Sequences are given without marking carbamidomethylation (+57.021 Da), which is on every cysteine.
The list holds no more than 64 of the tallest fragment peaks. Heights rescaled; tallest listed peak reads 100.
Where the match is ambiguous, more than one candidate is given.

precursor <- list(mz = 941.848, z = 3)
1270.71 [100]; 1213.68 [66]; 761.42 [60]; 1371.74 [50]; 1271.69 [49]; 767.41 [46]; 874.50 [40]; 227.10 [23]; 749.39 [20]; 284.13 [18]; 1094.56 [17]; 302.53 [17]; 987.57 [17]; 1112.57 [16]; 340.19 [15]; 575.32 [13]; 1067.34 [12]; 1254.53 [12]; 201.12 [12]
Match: SLVHASTAPFTINLTGPELLSVESIAR, highly likely
Chemical formula: C126H207N33O40; Matched intensity: 85%; Precursor neutral mass: 2822.522 Da; Residues whose order the peaks leave open: S1-L2, V3-A8, P9-T11, I12-L14, P17-E18, S21-V22, E23-R27
Peak labels: 201.12 is b_2; 227.10 is internal-PE; 284.13 is internal-GPE; 340.19 is internal-PEL; 575.32 is y_5; 749.39 is b_8-H2O; 761.42 is y_7; 767.41 is b_8; 874.50 is y_8; 987.57 is y_9; 1094.56 is b_11-H2O; 1112.57 is b_11; 1213.68 is y_11; 1270.71 is y_12; 1371.74 is y_13

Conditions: The sample under study is from Microbacterium sp. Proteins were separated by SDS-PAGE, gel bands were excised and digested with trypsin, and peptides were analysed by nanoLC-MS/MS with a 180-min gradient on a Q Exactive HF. The sample: strain: HG3. Digestion enzyme: trypsin. The instrument was Q Exactive HF.